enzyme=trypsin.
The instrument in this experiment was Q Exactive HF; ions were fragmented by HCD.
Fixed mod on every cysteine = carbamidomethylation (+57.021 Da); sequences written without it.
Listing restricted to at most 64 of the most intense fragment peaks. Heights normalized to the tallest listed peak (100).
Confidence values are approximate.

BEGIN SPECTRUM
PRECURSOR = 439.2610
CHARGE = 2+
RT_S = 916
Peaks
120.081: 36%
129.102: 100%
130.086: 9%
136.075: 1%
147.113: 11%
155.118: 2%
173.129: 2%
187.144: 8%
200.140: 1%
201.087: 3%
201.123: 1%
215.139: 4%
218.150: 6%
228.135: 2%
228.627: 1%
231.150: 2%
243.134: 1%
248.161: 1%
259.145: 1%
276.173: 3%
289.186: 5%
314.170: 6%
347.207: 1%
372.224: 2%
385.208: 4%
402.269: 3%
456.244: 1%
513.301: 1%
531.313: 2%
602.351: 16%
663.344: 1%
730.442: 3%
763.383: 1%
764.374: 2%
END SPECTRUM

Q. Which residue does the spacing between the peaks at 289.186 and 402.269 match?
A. Gap: 113.083 | Match: leucine or isoleucine (L/I) | Residue mass: 113.084

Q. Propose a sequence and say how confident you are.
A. FKAELAAK [firm, 99%]

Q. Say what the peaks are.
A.
* 147.113 = y1
* 218.150 = y2
* 289.186 = y3
* 402.269 = y4
* 531.313 = y5
* 602.351 = y6
* 730.442 = y7
* 276.173 = b2
* 347.207 = b3
* 129.102 = y1-H2O
* 130.086 = y1-NH3
* 200.140 = y2-H2O
* 201.123 = y2-NH3
* 513.301 = y5-H2O
* 259.145 = b2-NH3
* 201.087 = int. AE
* 215.139 = int. EL-CO
* 243.134 = int. EL
* 314.170 = int. AEL
* 385.208 = int. AELA
* 120.081 = immonium F